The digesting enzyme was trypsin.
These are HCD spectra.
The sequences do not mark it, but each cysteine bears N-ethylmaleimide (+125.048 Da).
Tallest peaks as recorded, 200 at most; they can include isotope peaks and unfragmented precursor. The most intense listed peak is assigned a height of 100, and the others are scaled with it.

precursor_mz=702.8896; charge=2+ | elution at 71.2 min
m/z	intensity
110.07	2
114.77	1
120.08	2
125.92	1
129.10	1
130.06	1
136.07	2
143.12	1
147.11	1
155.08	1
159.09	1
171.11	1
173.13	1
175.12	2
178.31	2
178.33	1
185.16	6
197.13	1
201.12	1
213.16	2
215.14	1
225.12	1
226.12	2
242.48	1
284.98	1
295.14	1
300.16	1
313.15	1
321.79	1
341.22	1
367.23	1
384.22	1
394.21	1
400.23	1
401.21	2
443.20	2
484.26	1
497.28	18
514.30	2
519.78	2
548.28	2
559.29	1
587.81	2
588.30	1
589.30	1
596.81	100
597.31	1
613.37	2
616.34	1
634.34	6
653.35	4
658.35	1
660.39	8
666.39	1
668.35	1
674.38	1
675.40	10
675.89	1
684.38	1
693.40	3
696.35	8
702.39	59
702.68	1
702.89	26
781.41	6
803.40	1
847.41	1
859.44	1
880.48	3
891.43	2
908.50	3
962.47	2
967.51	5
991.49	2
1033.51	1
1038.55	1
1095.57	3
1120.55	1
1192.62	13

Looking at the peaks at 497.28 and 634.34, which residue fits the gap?
Gap: 137.06 | Match: histidine (H) | Residue mass: 137.06

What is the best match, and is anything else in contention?
VLPGASVFHPPQR - 99%

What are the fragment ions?
y1 at 175.12, y3 at 400.23, y4 at 497.28, y5 at 634.34, y6 at 781.41, y7 at 880.48, y8 at 967.51, y8²⁺ at 484.26, y9 at 1038.55, y9²⁺ at 519.78, y10 at 1095.57, y10²⁺ at 548.28, y11 at 1192.62, y11²⁺ at 596.81, y12²⁺ at 653.35, b2 at 213.16, b4 at 367.23, b9 at 908.50, y11-H2O²⁺ at 587.81, y11-NH3²⁺ at 588.30, a2 at 185.16, prec²⁺ at 702.89, internal-PG at 155.08, internal-PQ at 226.12, internal-PGAS at 313.15, imm(H) at 110.07, imm(F) at 120.08, y11²⁺ 13C at 597.31

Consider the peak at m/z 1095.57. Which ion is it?
The signal at m/z 1095.57 corresponds to y10, namely the last 10 residues (GASVFHPPQR), charge 1+.

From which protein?
Phosphoribosylformylglycinamidine synthase (RHTO0S_05e01354g, A0A061ARW5, Rhodotorula toruloides), residues 3 to 15 (other genes whose proteins hold it: 2).

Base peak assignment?
m/z: 596.81 | Ion: y11²⁺ | Description: the last 11 residues (PGASVFHPPQR), charge 2+

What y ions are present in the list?
y1, y3, y4, y5, y6, y7, y8, y9, y10, y11 and y12.